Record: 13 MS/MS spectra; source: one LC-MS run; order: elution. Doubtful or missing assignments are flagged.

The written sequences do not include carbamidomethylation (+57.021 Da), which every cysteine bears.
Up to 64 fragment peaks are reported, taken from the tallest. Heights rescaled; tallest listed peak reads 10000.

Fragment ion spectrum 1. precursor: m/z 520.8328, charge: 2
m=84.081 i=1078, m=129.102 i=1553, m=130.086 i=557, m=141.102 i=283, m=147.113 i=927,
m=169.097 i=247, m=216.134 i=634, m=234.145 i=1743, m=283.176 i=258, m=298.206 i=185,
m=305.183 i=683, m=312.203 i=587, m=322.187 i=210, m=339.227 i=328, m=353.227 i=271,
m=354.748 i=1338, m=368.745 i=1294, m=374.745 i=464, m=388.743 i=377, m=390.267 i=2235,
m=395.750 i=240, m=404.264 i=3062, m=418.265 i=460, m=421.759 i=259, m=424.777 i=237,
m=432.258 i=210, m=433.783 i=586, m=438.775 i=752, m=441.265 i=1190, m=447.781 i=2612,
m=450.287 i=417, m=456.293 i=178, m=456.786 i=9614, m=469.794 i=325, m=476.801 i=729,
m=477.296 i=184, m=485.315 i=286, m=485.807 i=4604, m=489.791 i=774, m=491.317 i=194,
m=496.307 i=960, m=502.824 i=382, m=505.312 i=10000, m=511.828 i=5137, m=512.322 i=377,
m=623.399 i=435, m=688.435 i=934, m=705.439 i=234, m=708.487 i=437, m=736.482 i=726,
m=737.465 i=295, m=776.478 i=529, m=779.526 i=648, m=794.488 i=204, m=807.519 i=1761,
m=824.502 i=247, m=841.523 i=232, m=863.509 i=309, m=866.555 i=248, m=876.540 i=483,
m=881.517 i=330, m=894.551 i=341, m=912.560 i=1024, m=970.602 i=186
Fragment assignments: y(1) = 147.113 | y(2) = 234.145 | y(3) = 305.183 | y(4) = 418.265 | y(8)^2 = 485.315 | b(2) = 169.097 | b(5) = 623.399 | b(5)^2 = 312.203 | b(6) = 736.482 | b(6)^2 = 368.745 | b(7) = 807.519 | b(7)^2 = 404.264 | b(8) = 894.551 | b(8)^2 = 447.781 | y(1)-18 = 129.102 | y(1)-17 = 130.086 | y(2)-18 = 216.134 | y(8)-17^2 = 476.801 | b(7)-17^2 = 395.750 | b(8)-18 = 876.540 | b(8)-18^2 = 438.775 | a(2) = 141.102 | a(6) = 708.487 | a(7) = 779.526 | a(8) = 866.555 | prec-18^2 = 511.828 | prec-17^2 = 512.322 | imm K-17 = 84.081
Putative peptide: APRK[Trimethyl]QLASK
Chance of being right: 0.85
Elemental formula: C46H85N15O12; Theoretical neutral mass: 1039.6502 Da; Mass error: +0.8 ppm

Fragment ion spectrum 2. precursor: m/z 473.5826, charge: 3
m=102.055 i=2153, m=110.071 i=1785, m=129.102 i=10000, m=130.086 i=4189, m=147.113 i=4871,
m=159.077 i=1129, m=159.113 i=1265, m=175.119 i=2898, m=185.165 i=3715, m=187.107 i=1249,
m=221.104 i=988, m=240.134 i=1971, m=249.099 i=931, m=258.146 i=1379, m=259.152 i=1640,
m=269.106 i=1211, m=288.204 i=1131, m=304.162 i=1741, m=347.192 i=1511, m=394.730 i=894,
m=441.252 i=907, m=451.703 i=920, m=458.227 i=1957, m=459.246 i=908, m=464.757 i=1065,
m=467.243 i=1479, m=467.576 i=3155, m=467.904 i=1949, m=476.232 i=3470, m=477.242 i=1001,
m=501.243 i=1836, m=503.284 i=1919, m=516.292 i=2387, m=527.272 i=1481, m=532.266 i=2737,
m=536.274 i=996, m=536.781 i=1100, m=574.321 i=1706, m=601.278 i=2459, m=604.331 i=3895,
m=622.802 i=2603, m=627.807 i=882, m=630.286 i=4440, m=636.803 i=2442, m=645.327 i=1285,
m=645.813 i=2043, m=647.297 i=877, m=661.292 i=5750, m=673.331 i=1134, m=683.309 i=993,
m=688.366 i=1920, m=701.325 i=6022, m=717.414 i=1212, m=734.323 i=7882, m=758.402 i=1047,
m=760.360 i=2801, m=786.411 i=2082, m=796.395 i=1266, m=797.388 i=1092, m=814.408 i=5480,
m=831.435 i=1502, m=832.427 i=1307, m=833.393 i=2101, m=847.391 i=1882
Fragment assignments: y(1) = 147.113 | y(3) = 347.192 | y(4) = 476.232 | y(5) = 604.331 | y(6) = 717.414 | y(7)^2 = 394.730 | y(8)^2 = 459.246 | y(11)^2 = 645.327 | b(4) = 501.243 | b(5) = 630.286 | b(6) = 701.325 | b(7) = 814.408 | b(9)^2 = 536.274 | y(1)-18 = 129.102 | y(1)-17 = 130.086 | y(2)-18 = 258.146 | y(4)-18 = 458.227 | b(6)-18 = 683.309 | b(7)-18 = 796.395 | b(7)-17 = 797.388 | b(9)-18^2 = 527.272 | b(11)-17^2 = 627.807 | a(7) = 786.411 | prec-18^3 = 467.243 | prec-17^3 = 467.576 | imm E = 102.055
Putative peptide: QRSEEALKEAEK via the M+1 peak
Chance of being right: 0.99
Elemental formula: C58H100N18O23; Theoretical neutral mass: 1416.7209 Da

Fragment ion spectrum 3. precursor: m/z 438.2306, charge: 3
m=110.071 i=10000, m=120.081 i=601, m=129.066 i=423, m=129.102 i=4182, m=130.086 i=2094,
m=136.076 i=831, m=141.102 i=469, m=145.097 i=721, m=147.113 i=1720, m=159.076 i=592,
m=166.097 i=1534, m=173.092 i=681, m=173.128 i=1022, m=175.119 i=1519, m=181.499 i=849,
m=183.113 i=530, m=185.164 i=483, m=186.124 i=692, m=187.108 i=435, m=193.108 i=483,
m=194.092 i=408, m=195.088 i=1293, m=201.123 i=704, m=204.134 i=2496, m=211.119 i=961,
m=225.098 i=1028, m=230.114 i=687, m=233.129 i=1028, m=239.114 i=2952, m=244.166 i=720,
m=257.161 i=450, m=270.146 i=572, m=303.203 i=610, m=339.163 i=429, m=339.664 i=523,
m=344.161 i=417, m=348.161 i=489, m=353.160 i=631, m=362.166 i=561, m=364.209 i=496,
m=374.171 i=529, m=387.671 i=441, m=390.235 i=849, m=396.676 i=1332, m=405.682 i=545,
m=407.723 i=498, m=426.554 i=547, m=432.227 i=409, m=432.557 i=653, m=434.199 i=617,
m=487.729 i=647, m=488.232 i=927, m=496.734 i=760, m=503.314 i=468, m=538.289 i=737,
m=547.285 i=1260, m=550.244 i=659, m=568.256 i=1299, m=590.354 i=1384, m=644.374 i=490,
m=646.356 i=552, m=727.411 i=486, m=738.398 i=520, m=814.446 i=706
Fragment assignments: y(1) = 147.113 | y(2) = 204.134 | y(3) = 303.203 | y(4) = 390.235 | y(5) = 503.314 | y(6) = 590.354 | y(7) = 727.411 | y(7)^2 = 364.209 | y(8) = 814.446 | y(8)^2 = 407.723 | b(2) = 239.114 | b(6)^2 = 362.166 | b(7)^2 = 405.682 | y(1)-18 = 129.102 | y(1)-17 = 130.086 | y(2)-18 = 186.124 | y(2)-17 = 187.108 | b(5)-18 = 568.256 | b(6)-18^2 = 353.160 | b(7)-18^2 = 396.676 | b(9)-18^2 = 496.734 | a(2) = 211.119 | prec-18^3 = 432.227 | int SL-28 = 173.128 | int SL-18 = 183.113 | int SL = 201.123 | int SH = 225.098 | imm H = 110.071 | imm Y = 136.076
Putative peptide: HTPYSHSLSVGK
Chance of being right: 0.90
Elemental formula: C58H89N17O18; Theoretical neutral mass: 1311.6571 Da; Mass error: +9.8 ppm

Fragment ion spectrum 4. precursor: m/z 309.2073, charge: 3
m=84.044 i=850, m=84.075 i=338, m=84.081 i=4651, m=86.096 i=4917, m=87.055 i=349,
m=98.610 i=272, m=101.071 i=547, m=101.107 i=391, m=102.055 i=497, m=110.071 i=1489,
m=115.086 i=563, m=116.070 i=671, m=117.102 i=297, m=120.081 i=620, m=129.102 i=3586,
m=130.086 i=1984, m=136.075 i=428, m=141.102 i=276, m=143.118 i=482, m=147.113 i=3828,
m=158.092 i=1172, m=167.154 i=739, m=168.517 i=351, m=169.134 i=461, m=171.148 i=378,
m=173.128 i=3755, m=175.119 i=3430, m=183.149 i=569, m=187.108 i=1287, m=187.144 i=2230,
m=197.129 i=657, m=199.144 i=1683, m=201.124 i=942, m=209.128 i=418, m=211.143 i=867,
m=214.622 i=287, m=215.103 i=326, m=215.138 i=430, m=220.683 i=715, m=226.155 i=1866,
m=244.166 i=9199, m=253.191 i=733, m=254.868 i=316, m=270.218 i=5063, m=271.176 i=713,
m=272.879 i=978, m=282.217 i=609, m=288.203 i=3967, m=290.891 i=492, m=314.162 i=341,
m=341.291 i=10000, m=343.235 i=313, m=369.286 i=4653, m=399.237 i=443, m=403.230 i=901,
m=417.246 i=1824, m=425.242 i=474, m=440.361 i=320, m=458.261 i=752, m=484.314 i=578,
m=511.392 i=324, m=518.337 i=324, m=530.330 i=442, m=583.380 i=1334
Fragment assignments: y(1) = 147.113 | y(2) = 244.166 | y(3) = 343.235 | y(4) = 458.261 | b(2) = 270.218 | b(3) = 369.286 | b(5) = 583.380 | y(1)-18 = 129.102 | y(1)-17 = 130.086 | y(2)-18 = 226.155 | b(2)-17 = 253.191 | a(3) = 341.291 | int K[Trimethyl]VVD = 484.314 | imm K-17 = 84.081 | imm K = 101.107
Putative peptide: VK[Trimethyl]VVDVPK
Chance of being right: 0.90
Elemental formula: C44H80N10O11; Theoretical neutral mass: 924.6008 Da; Mass error: -0.8 ppm

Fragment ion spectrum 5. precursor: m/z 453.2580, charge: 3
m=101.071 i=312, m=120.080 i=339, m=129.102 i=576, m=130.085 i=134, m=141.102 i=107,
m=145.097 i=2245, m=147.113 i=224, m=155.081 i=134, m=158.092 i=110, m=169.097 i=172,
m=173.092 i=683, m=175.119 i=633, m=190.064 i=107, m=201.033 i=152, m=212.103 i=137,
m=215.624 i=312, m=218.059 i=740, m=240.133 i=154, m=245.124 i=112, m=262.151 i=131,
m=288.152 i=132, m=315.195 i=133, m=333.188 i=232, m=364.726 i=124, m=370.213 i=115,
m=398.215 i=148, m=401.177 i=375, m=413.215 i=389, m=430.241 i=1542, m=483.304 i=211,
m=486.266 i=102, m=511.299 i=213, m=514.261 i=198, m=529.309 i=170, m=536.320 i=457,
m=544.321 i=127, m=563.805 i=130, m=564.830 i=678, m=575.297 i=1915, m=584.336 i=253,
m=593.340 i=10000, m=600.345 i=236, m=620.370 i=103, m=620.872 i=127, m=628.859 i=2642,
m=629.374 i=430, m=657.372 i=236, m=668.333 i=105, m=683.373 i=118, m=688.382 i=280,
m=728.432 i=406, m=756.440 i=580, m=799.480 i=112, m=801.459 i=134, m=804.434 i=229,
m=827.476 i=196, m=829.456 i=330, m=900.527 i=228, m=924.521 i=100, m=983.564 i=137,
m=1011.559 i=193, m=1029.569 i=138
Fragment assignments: y(1) = 175.119 | y(2) = 262.151 | y(3) = 333.188 | y(4) = 430.241 | y(4)^2 = 215.624 | y(5) = 529.309 | y(6) = 600.345 | y(8) = 804.434 | y(10)^2 = 536.320 | y(11)^2 = 564.830 | y(12)^2 = 593.340 | y(13)^2 = 628.859 | b(2) = 173.092 | b(9) = 829.456 | y(1)-17 = 158.092 | y(2)-17 = 245.124 | y(4)-17 = 413.215 | y(5)-18 = 511.299 | y(12)-18^2 = 584.336 | b(2)-18 = 155.081 | b(3)-18 = 212.103 | a(2) = 145.097 | a(9) = 801.459 | int PA-28 = 141.102 | int PA = 169.097 | imm F = 120.080
Putative peptide: TAGGPK[Trimethyl]GFAVPASR
Chance of being right: 0.85
Elemental formula: C61H100N18O17; Theoretical neutral mass: 1356.7514 Da; Mass error: +0.6 ppm

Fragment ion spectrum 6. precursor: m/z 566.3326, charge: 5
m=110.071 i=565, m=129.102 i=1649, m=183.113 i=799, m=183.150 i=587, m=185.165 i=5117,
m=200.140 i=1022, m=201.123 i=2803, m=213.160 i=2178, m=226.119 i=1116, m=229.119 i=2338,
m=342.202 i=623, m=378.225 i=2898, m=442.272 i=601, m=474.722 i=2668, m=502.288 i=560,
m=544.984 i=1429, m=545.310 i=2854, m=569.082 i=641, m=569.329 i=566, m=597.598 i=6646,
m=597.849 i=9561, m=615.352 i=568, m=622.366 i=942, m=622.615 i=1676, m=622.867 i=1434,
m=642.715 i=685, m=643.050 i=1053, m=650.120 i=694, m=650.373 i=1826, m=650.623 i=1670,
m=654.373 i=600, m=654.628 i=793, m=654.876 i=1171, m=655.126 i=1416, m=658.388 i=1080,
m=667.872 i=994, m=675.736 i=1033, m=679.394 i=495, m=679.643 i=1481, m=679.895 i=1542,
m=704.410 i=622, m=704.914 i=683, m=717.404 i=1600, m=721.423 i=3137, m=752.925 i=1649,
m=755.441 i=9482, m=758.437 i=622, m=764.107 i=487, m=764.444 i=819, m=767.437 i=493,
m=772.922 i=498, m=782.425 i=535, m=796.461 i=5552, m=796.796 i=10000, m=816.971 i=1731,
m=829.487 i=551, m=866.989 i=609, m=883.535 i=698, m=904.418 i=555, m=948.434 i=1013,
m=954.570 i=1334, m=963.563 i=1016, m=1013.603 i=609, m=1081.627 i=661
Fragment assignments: y(4) = 545.310 | y(5) = 658.388 | y(6) = 755.441 | y(6)^2 = 378.225 | y(7) = 883.535 | y(7)^2 = 442.272 | y(8) = 954.570 | y(16)^2 = 963.563 | y(16)^3 = 642.715 | y(17)^3 = 675.736 | y(18)^2 = 1081.627 | y(18)^3 = 721.423 | y(19)^3 = 764.107 | y(20)^3 = 796.461 | y(21)^3 = 829.487 | b(2) = 213.160 | b(3) = 342.202 | a(2) = 185.165 | imm H = 110.071 | y(16)^3+i = 643.050 | y(19)^3+i = 764.444 | y(20)^3+i = 796.796
Putative peptide: IVEVPQHVVHEK[Trimethyl]VTHVAKPIIQER
Chance of being right: 0.75

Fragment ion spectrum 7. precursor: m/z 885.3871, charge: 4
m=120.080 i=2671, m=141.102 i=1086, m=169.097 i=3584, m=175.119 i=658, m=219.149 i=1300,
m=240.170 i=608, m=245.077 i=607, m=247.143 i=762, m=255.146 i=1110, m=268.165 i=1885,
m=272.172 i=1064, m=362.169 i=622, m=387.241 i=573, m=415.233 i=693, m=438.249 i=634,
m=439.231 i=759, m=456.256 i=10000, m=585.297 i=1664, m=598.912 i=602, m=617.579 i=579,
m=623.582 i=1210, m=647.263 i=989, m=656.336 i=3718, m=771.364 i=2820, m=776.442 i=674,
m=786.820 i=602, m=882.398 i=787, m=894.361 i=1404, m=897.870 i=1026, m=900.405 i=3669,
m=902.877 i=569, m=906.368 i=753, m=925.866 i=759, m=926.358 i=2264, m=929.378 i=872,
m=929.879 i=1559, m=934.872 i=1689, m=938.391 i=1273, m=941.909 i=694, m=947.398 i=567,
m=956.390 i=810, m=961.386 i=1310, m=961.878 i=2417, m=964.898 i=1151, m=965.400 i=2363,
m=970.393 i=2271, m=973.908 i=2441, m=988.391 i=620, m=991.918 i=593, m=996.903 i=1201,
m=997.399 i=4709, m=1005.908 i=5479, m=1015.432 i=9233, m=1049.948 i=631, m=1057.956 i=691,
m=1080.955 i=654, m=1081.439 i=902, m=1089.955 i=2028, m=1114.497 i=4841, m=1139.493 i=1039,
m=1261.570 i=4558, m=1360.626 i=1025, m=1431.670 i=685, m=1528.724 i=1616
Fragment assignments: y(1) = 175.119 | y(2) = 272.172 | y(4) = 456.256 | y(5) = 585.297 | y(6) = 656.336 | y(7) = 771.364 | y(8) = 900.405 | y(9) = 1015.432 | y(10) = 1114.497 | y(11) = 1261.570 | y(12) = 1360.626 | y(13) = 1431.670 | y(14) = 1528.724 | b(9) = 947.398 | b(17)^2 = 906.368 | b(18)^2 = 934.872 | b(18)^3 = 623.582 | b(19)^2 = 970.393 | b(19)^3 = 647.263 | b(20)^2 = 1005.908 | b(22)^2 = 1089.955 | b(23)^2 = 1139.493 | y(2)-17 = 255.146 | y(4)-18 = 438.249 | y(4)-17 = 439.231 | y(8)-18 = 882.398 | b(18)-18^2 = 925.866 | b(18)-17^2 = 926.358 | b(19)-18^2 = 961.386 | b(19)-17^2 = 961.878 | b(20)-18^2 = 996.903 | b(20)-17^2 = 997.399 | b(22)-18^2 = 1080.955 | b(22)-17^2 = 1081.439 | int AP-28 = 141.102 | int AP = 169.097 | int VF-28 = 219.149 | int DE = 245.077 | int VF = 247.143 | int PAV = 268.165 | int FVD = 362.169 | int PAVF = 415.233 | imm F = 120.080
Putative peptide: QGTGYM[Oxidation]VGHHTM[Dioxidation]SSTMGGAAPAVFVDEDAEPSPR
Chance of being right: 0.40
Other contenders: QGTGYM[Oxidation]VGHHTMSSTM[Dioxidation]GGAAPAVFVDEDAEPSPR [0.35]; QGTGYMVGHHTM[Dioxidation]SSTM[Oxidation]GGAAPAVFVDEDAEPSPR [0.05]
Same sequence; the site is what is uncertain.

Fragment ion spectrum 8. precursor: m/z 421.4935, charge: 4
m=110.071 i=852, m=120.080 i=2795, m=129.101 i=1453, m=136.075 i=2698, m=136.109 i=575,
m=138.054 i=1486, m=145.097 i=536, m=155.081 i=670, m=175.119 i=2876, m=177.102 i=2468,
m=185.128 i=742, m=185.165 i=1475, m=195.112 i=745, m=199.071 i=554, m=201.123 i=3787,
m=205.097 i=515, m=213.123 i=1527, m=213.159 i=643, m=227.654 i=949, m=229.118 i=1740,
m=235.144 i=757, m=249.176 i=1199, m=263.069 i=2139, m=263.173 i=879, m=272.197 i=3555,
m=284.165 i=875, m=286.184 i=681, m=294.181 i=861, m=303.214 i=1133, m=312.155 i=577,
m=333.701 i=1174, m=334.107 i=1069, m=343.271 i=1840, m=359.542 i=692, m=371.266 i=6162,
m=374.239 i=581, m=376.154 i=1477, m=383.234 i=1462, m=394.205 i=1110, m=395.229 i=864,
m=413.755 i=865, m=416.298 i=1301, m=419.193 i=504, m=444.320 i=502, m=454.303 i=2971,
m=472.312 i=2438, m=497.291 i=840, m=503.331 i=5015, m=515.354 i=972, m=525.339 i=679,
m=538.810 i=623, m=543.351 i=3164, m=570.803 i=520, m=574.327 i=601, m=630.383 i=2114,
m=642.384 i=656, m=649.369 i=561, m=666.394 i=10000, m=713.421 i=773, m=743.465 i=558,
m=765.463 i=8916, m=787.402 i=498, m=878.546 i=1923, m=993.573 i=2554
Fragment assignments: y(1) = 175.119 | y(2) = 303.214 | y(3) = 416.298 | y(4) = 503.331 | y(5) = 666.394 | y(5)^2 = 333.701 | y(6) = 765.463 | y(6)^2 = 383.234 | y(7) = 878.546 | y(8) = 993.573 | y(8)^2 = 497.291 | y(9)^2 = 570.803 | b(2) = 272.197 | b(3) = 371.266 | b(4) = 472.312 | b(5) = 543.351 | y(2)-17 = 286.184 | y(5)-17 = 649.369 | y(9)-64^2 = 538.810 | b(4)-18 = 454.303 | b(4)-18^2 = 227.654 | b(5)-18 = 525.339 | b(5)-18^2 = 263.173 | b(7)-18 = 787.402 | b(7)-18^2 = 394.205 | a(3) = 343.271 | a(4) = 444.320 | a(5) = 515.354 | int IV-28 = 185.165 | int TV = 201.123 | int IV = 213.159 | int DI = 229.118 | int M[Oxidation]D = 263.069 | int AM[Oxidation]D = 334.107 | int M[Oxidation]DI = 376.154 | int VTAM[Oxidation] = 419.193 | imm Y = 136.075
Putative peptide: K[Trimethyl]TVTAM[Oxidation]DIVYSLKR
Chance of being right: 0.70

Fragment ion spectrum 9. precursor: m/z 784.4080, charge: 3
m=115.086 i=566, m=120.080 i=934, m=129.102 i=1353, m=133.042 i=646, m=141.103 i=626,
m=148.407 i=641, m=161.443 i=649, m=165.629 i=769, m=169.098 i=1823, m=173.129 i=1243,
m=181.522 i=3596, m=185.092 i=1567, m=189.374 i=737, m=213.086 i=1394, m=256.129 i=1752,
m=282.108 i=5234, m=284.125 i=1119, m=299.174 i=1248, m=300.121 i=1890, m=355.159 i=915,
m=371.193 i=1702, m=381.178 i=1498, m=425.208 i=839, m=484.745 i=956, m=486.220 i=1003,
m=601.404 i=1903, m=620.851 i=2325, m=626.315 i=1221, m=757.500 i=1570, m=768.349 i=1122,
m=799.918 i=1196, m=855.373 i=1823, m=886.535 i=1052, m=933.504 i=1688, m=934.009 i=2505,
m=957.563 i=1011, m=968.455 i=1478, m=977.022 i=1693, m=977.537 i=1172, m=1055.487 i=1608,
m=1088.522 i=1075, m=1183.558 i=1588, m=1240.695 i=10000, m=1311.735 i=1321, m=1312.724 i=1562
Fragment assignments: y(6) = 601.404 | y(8) = 757.500 | y(9) = 886.535 | y(10) = 957.563 | y(13) = 1240.695 | y(13)^2 = 620.851 | y(14) = 1311.735 | y(17)^2 = 799.918 | y(20)^2 = 933.504 | y(21)^2 = 977.022 | b(2) = 213.086 | b(3) = 300.121 | b(5) = 486.220 | y(1)-18 = 129.102 | b(3)-18 = 282.108 | b(4)-18 = 381.178 | a(2) = 185.092 | int PA-28 = 141.103 | int PA = 169.098 | int SPA = 256.129 | int PGE = 284.125 | int GVAA = 299.174 | int DAAP = 355.159 | int PSVS = 371.193 | y(20)^2+i = 934.009
Putative peptide: DPSVSPAVTDAAPGEAEGVAAAK[Trimethyl]AK
Chance of being right: 0.35

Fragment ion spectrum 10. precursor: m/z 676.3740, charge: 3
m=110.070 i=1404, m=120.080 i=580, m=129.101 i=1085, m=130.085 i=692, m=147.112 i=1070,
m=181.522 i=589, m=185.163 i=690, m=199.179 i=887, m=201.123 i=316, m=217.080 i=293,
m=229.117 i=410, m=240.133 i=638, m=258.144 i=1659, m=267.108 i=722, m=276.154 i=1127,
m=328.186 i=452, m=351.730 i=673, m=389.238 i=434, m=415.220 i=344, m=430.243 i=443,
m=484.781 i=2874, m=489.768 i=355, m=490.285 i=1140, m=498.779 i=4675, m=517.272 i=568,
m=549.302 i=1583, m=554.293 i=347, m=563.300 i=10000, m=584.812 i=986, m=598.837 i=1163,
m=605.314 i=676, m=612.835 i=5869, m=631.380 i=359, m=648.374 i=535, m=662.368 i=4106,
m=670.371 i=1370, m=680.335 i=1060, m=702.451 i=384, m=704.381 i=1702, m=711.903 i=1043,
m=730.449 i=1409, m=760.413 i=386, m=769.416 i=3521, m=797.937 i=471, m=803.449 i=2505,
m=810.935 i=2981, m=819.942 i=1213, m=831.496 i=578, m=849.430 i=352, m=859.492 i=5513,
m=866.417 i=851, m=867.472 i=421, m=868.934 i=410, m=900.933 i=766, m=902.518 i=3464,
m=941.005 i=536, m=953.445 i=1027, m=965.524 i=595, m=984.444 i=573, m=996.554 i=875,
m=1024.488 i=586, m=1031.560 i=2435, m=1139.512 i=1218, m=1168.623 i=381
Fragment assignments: y(1) = 147.112 | y(2) = 276.154 | y(3) = 389.238 | y(4) = 490.285 | y(5) = 605.314 | y(6) = 704.381 | y(7) = 803.449 | y(8) = 902.518 | y(9) = 1031.560 | y(10) = 1168.623 | y(10)^2 = 584.812 | b(5) = 631.380 | b(6) = 730.449 | b(7) = 859.492 | b(8) = 996.554 | b(8)^2 = 498.779 | b(9)^2 = 563.300 | b(10)^2 = 612.835 | b(11)^2 = 662.368 | b(12)^2 = 711.903 | b(13)^2 = 769.416 | b(14)^2 = 819.942 | b(16)^2 = 941.005 | y(1)-18 = 129.101 | y(1)-17 = 130.085 | y(2)-18 = 258.144 | b(9)-18^2 = 554.293 | b(13)-18^2 = 760.413 | b(14)-18^2 = 810.935 | b(15)-18^2 = 867.472 | a(6) = 702.451 | a(7) = 831.496 | prec-18^3 = 670.371 | int VE-28 = 201.123 | int DT = 217.080 | int VE = 229.117 | int EH = 267.108 | int VVE = 328.186 | int VVDT = 415.220 | imm H = 110.070 | imm F = 120.080
Putative peptide: FVDK[Trimethyl]VVEHEVVVDTIEK
Chance of being right: 0.85
Elemental formula: C93H151N21O29; Theoretical neutral mass: 2026.0987 Da; Mass error: +0.7 ppm

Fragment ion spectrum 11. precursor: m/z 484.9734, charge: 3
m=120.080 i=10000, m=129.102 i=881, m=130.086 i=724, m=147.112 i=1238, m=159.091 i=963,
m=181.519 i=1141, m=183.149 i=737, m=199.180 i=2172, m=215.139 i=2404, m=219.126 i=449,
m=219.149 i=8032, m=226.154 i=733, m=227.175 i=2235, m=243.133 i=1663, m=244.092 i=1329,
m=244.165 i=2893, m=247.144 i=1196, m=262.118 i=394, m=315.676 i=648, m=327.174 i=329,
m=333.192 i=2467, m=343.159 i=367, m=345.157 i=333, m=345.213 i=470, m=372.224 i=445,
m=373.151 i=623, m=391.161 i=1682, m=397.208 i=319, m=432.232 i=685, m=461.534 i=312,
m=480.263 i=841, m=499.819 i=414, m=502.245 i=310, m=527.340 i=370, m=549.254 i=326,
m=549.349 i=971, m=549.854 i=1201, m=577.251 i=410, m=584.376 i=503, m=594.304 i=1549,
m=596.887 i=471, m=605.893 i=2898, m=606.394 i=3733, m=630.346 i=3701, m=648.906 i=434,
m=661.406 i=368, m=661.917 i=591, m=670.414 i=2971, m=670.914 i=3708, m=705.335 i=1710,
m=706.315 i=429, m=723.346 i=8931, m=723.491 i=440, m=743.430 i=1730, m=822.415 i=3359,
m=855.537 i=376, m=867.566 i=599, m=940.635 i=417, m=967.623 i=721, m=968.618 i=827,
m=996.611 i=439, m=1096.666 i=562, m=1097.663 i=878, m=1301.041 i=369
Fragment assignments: y(1) = 147.112 | y(2) = 244.165 | y(3) = 345.213 | y(8)^2 = 499.819 | y(9)^2 = 549.349 | y(10)^2 = 605.893 | y(11)^2 = 670.414 | b(2) = 243.133 | y(1)-18 = 129.102 | y(1)-17 = 130.086 | y(2)-18 = 226.154 | y(10)-18^2 = 596.887 | y(11)-18^2 = 661.406 | a(2) = 215.139 | y(9)^2+i = 549.854 | y(10)^2+i = 606.394 | y(11)^2+i = 670.914
Putative peptide: IEIVEK[Trimethyl]IIQTPK
Chance of being right: 0.85
Elemental formula: C68H121N15O19; Theoretical neutral mass: 1451.8963 Da; Mass error: +1.4 ppm

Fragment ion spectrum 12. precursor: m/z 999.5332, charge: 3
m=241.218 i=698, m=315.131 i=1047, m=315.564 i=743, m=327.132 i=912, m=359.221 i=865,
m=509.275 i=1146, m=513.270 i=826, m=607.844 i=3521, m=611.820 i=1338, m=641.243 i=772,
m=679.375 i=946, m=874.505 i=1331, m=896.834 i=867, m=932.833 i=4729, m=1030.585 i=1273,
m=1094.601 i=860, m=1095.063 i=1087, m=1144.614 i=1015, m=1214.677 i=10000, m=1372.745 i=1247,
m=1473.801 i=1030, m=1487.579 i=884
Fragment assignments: y(8) = 874.505 | y(10) = 1030.585 | y(12) = 1214.677 | y(12)^2 = 607.844 | y(14) = 1372.745 | y(15) = 1473.801 | y(23)^2 = 1095.063 | y(24)^2 = 1144.614 | y(30)^3 = 932.833 | int PPSGAV = 509.275
Putative peptide: LSPPSGAVVASLTGNATTSAPSGVQSPK[Trimethyl]SGTK
Chance of being right: 0.30

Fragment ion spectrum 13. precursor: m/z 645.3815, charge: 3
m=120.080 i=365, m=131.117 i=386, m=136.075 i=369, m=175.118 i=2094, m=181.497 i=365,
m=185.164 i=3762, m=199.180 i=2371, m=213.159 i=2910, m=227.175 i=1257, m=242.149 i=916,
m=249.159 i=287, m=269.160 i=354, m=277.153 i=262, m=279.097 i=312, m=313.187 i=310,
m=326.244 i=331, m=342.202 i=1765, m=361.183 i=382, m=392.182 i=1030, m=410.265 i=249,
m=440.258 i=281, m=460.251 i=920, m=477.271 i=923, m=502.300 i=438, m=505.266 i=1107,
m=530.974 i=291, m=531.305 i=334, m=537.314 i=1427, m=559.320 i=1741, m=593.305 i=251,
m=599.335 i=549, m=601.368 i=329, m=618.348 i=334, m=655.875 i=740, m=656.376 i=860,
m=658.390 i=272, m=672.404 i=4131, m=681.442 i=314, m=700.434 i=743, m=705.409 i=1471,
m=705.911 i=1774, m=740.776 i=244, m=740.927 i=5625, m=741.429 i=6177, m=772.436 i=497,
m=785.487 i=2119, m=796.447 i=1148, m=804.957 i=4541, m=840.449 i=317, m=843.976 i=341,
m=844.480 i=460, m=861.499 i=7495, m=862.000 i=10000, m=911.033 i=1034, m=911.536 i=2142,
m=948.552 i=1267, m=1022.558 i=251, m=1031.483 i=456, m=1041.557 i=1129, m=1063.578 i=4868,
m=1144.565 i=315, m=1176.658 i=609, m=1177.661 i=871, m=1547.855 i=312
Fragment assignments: y(1) = 175.118 | y(4) = 502.300 | y(5) = 601.368 | y(6) = 700.434 | y(9) = 1041.557 | y(10)^2 = 599.335 | y(11)^2 = 655.875 | y(12)^2 = 705.409 | y(13)^2 = 740.927 | y(14)^2 = 804.957 | y(15)^2 = 861.499 | y(16)^2 = 911.033 | b(2) = 213.159 | b(3) = 326.244 | y(14)-17^2 = 796.447 | b(12)-18^2 = 658.390 | a(2) = 185.164 | int LQA = 313.187 | y(11)^2+i = 656.376 | y(12)^2+i = 705.911 | y(13)^2+i = 741.429 | y(15)^2+i = 862.000 | y(16)^2+i = 911.536
Putative peptide: IVLQAVLRPEDVVLVDR
Chance of being right: 0.99
Elemental formula: C87H152N24O25; Theoretical neutral mass: 1933.1360 Da; Mass error: -6.9 ppm

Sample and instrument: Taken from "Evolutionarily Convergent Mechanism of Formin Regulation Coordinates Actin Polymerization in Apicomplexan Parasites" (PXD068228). The biological source of the sample is Toxoplasma gondii ME49. The study asks how formin 1 (FRM1) in Toxoplasma gondii is positioned at the parasite apex and regulated during the switch from intracellular replication to motility. Proteins bound to beads, likely co-purifying with FRM1, were identified by mass spectrometry; this revealed a complex with a protein methyltransferase. Recorded for this sample: strain: ME49; extract: in-gel tryptic digest. The peptides result from digestion with trypsin. Acquisition was done on Orbitrap Eclipse.